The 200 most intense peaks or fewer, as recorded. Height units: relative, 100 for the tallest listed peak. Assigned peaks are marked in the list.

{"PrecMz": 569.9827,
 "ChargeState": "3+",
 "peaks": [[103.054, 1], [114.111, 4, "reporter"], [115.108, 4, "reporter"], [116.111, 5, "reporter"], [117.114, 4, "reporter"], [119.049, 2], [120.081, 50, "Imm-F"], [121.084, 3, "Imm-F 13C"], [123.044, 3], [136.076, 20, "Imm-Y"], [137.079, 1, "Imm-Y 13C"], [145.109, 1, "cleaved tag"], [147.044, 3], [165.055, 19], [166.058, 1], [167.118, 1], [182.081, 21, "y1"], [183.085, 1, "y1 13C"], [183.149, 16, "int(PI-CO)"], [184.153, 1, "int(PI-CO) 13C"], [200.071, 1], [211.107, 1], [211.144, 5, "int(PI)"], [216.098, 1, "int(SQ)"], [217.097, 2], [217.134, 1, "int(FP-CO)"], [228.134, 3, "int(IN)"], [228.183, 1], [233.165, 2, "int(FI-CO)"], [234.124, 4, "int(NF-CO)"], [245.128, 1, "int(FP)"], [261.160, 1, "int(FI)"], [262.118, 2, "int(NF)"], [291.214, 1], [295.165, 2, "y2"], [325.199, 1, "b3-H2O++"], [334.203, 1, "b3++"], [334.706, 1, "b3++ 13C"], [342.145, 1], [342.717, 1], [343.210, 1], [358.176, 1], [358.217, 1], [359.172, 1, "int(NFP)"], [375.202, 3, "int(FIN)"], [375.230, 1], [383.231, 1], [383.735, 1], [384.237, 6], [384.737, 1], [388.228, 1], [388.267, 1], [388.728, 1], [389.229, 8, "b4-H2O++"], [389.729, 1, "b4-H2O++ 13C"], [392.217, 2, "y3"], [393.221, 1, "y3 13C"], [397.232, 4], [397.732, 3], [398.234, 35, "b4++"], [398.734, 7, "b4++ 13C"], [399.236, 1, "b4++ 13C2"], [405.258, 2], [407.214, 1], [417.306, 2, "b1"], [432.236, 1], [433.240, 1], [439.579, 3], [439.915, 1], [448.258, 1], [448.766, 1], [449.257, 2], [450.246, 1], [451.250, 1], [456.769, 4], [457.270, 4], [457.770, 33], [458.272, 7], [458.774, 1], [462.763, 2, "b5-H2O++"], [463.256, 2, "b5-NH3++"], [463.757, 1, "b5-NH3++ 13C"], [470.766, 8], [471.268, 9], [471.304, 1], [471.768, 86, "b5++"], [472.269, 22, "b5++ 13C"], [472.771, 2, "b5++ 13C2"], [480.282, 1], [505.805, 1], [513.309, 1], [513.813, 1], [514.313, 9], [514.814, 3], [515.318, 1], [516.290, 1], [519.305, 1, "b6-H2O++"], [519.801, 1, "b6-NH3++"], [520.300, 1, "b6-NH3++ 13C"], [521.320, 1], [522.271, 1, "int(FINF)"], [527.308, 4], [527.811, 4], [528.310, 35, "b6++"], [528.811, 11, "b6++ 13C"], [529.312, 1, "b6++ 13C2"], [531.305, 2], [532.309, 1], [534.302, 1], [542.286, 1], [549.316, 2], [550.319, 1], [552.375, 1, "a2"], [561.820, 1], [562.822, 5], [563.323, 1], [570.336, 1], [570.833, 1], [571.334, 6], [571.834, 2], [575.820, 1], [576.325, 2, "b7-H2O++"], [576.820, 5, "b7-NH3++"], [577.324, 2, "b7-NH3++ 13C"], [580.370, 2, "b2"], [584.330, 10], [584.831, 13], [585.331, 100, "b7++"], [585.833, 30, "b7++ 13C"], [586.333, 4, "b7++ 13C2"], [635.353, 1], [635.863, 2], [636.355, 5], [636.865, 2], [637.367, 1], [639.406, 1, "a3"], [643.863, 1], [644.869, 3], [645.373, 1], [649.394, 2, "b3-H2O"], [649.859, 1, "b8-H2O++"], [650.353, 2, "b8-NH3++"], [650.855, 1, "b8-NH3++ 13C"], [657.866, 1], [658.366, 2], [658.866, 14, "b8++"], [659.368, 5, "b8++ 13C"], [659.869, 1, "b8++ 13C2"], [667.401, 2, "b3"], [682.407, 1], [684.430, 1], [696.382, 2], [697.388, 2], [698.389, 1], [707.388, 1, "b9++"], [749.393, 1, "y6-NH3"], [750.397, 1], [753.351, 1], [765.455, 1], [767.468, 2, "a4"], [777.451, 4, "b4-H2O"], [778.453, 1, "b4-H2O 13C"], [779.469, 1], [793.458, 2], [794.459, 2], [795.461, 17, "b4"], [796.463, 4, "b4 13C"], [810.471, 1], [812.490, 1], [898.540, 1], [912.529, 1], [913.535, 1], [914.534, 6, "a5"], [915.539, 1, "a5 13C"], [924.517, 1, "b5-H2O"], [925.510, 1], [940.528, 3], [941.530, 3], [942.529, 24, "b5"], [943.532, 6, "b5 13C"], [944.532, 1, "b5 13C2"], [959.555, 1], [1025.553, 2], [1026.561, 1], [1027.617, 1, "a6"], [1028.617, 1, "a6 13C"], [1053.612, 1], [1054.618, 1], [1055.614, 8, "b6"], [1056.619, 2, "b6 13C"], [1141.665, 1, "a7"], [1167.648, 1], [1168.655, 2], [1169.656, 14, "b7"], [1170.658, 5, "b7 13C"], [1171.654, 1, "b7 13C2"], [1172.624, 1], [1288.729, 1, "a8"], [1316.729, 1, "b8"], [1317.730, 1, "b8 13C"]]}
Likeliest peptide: [+144.1021]-K[+144.1021]YSQFINFPIY
Posterior probability: 99%
Modifications: an iTRAQ 4-plex tag on the N-terminus and an iTRAQ 4-plex tag on K1; Calculated monoisotopic mass: 1706.9276 Da; Matched intensity: 72%; Bonds covered: 10 of 10; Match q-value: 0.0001; Protein's organism: Mus musculus; Measured neutral mass: 1706.926 Da; Termini: one end was not made by the enzyme; Order not fixed by the main ion series: none

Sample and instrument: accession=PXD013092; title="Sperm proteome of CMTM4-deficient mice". Species: Mus musculus. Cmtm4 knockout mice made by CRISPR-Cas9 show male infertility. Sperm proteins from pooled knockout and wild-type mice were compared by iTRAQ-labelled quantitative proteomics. Conditions of this sample: material: sperm; itraq mix: Cmtm4 knockout and wild type. Cleavage enzyme: trypsin. The instrument used was Q Exactive.